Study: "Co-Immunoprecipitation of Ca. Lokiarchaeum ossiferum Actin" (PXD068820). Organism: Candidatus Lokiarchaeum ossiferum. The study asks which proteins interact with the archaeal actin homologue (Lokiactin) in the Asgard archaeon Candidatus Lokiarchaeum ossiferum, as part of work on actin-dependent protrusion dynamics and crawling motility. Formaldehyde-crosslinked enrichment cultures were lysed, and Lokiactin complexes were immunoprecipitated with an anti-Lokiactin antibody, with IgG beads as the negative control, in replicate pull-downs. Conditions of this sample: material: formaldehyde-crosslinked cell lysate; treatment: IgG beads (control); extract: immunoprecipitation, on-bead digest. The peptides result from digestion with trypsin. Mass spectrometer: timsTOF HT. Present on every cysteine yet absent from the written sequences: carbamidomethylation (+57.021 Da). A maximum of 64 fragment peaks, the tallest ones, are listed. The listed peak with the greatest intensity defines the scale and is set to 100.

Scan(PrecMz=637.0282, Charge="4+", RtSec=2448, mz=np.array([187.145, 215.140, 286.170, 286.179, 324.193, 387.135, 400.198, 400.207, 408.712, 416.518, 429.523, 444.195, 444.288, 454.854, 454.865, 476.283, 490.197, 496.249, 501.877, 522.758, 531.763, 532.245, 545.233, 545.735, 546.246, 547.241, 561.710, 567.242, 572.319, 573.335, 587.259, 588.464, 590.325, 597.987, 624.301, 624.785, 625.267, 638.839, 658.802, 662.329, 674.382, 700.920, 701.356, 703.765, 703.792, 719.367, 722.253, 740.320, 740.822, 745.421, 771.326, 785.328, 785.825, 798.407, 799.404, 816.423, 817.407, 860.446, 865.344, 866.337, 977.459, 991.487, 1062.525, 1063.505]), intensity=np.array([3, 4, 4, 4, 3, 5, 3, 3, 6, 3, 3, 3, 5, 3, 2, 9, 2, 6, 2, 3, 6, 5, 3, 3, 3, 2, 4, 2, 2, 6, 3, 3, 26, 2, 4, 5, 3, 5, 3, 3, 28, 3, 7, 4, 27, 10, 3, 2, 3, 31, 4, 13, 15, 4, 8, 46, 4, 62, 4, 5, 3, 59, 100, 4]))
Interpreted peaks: 816.423: y7, 703.792: b11 2+, 590.325: y5, 785.825: b12 2+ isotope, 785.328: b12 2+, 719.367: y6, 476.283: y4, 701.356: y6-H2O, 408.712: y7 2+, 387.135: CPE internal, 798.407: y7-H2O, 865.344: b13 2+, 545.735: b9 2+ isotope, 400.198: y7-NH3 2+, 545.233: b9 2+, 572.319: y5-H2O
Putative peptide: TGKPTCHFCWMYCPENTVTR
Assignment confidence: 90%
Close rivals: -
Modifications: only the fixed ones | Molecular formula: C109H161N31O32S4 | Precursor mass error: +1.2 ppm | Cleavages seen: 7 of 19